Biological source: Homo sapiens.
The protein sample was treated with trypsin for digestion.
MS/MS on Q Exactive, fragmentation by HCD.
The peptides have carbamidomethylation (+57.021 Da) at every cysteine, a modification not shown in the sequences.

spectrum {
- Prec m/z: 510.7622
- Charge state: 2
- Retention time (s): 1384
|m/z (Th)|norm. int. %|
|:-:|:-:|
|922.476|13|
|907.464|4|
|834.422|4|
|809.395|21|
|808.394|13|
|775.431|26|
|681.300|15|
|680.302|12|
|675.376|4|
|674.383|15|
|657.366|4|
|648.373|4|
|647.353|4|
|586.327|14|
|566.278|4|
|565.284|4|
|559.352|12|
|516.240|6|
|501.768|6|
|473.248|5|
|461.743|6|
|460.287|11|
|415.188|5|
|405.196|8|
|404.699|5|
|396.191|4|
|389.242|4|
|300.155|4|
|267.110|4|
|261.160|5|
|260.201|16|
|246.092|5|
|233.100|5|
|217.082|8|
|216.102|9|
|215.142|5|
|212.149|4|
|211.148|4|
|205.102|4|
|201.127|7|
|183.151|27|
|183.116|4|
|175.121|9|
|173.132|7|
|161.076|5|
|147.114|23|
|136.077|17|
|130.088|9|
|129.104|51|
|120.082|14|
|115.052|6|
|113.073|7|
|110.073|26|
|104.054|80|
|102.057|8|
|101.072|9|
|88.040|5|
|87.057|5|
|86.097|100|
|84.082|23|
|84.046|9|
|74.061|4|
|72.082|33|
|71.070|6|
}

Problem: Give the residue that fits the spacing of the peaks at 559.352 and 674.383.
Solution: The spacing of 115.031 matches aspartate (D), whose residue mass is 115.027.

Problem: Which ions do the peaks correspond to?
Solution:
* 147.11 = y1 +K
* 260.20 = y2 +I
* 389.24 = y3 +E
* 460.29 = y4 +A
* 559.35 = y5 +V
* 674.38 = y6 +D
* 775.43 = y7 +T
* 115.05 = b2 +GG
* 246.09 = b3 +M
* 129.10 = y1-H2O
* 130.09 = y1-NH3
* 657.37 = y6-NH3
* 473.25 = y9-H2O²⁺
* 87.06 = a2
* 205.10 = internal MT-CO
* 233.10 = internal MT
* 415.19 = internal DVAE
* 72.08 = Imm-V
* 74.06 = Imm-T
* 84.05 = Imm-E-H2O
* 84.08 = Imm-K-NH3
* 86.10 = Imm-L/I
* 88.04 = Imm-D
* 102.06 = Imm-E
* 104.05 = Imm-M

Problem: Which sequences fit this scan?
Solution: {"GGMTDVAEIK": "secure, 99%"}

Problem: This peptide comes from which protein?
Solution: Lon protease homolog, mitochondrial (LONP1, P36776), residues 550 to 559.

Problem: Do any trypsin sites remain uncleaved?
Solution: Count: 0.